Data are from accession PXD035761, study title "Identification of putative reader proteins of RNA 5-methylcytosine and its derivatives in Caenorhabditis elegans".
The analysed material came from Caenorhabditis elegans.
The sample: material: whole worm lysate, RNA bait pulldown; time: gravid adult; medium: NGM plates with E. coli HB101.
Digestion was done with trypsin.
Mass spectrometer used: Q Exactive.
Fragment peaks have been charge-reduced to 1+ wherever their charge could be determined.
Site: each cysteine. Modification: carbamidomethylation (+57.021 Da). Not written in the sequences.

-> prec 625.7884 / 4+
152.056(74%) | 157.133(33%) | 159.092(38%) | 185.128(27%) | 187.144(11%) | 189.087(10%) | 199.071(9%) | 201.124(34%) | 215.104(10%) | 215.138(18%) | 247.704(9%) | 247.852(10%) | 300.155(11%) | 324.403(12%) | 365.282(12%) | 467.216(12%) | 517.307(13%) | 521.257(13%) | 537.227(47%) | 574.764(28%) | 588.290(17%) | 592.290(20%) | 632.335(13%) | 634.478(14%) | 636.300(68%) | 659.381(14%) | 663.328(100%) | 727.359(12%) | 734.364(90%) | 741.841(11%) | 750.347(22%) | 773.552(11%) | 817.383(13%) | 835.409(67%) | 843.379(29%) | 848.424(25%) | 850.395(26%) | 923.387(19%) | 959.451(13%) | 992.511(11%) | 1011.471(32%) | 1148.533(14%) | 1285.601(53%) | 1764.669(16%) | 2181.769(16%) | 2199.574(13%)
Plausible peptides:
1. IADLGNACWVN(deam)HHYTDDIQTR: good
Modifications: deamidation on N11
Chemical formula: C107H158N32O36S
Precursor mass error: +0.3 ppm
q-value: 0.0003
Measured neutral mass: 2499.124 Da
Order not fixed by the main ion series: I1-A2, L4-A7, V10-N11, Y14-D16, I18-R21
Peak assignments: 157.133 is a2, 159.092 is imm W, 185.128 is b2, 300.155 is b3, 517.307 is y4, 574.764 is y9++, 632.335 is y5, 741.841 is y12-NH3++, 750.347 is y12++, 843.379 is y13++, 923.387 is y14++, 1011.471 is y8, 1148.533 is y9, 1285.601 is y10